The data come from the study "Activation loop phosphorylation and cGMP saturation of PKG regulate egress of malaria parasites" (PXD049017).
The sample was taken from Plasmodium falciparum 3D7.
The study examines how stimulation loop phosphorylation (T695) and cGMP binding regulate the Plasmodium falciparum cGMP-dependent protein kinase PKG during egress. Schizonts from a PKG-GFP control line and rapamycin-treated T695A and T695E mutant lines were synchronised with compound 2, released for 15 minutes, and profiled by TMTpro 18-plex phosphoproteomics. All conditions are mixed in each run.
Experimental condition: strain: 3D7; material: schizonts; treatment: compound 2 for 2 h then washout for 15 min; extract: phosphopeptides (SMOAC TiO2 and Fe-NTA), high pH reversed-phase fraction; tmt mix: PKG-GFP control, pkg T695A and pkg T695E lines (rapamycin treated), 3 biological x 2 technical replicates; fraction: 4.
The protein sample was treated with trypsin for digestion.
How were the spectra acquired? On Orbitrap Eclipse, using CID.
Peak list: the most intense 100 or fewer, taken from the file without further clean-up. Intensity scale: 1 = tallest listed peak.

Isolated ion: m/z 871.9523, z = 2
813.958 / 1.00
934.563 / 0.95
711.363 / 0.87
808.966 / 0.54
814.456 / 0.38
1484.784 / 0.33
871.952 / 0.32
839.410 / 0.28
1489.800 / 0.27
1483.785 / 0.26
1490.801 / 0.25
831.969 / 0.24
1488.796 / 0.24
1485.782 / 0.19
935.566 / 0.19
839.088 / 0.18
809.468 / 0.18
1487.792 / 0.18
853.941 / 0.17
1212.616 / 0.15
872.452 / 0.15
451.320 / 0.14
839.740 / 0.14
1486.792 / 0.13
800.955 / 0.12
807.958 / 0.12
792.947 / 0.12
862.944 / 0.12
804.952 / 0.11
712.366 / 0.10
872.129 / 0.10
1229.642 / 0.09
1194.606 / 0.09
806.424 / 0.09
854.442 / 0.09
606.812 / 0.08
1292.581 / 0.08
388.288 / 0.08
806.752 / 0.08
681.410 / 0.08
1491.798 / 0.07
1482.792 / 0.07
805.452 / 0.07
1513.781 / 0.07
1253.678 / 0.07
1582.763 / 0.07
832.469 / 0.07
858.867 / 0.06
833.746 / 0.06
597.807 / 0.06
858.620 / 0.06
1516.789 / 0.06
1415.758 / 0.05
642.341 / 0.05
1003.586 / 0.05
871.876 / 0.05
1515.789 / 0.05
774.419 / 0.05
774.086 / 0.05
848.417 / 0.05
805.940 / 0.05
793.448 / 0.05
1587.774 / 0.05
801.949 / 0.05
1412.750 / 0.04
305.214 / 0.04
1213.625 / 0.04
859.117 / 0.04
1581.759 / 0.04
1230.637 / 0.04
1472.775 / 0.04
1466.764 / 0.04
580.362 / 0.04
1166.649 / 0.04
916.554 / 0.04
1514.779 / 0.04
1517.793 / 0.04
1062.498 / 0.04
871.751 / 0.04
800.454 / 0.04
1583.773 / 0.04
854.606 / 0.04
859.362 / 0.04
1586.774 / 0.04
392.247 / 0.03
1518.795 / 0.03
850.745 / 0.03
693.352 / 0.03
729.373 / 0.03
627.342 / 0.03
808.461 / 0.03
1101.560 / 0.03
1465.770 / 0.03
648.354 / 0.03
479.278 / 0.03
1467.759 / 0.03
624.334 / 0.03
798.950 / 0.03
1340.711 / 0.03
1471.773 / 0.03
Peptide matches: {"[+304.2071]-SSYS[+79.9663]PRTEK[+304.2071]": "98%"}
Modifications: a TMTpro tag on the N-terminus, phosphorylation on S4 and a TMTpro tag on K9
Chemical formula: C60[13C]14H122N15[15N]4O26P
Share of listed intensity explained: 31%
Protein match: Uncharacterized protein (PF3D7_1036900, A0A143ZYL5)
Residues: 34-42
Neutral mass: 1741.890 Da
Residues the ladder does not order: P5-R6
Annotation: 451.320 is y1, 580.362 is y2, 681.410 is y3, 934.563 is y5, 1101.560 is y6, 392.247 is b1, 479.278 is b2, 642.341 is b3, 1062.498 is b6, 1292.581 is b8, 916.554 is y5-H2O, 1003.586 is y6-H3PO4, 1166.649 is y7-H3PO4, 1253.678 is y8-H3PO4, 627.342 is y8-H3PO4^2, 624.334 is b3-H2O, 711.363 is b4-H3PO4, 1194.606 is b8-H3PO4, 597.807 is b8-H3PO4^2, 862.944 is precursor-H2O^2, 871.952 is precursor^2, 305.214 is cleaved tag, 712.366 is b4-H3PO4 13C, 872.452 is precursor^2 13C, 935.566 is y5 13C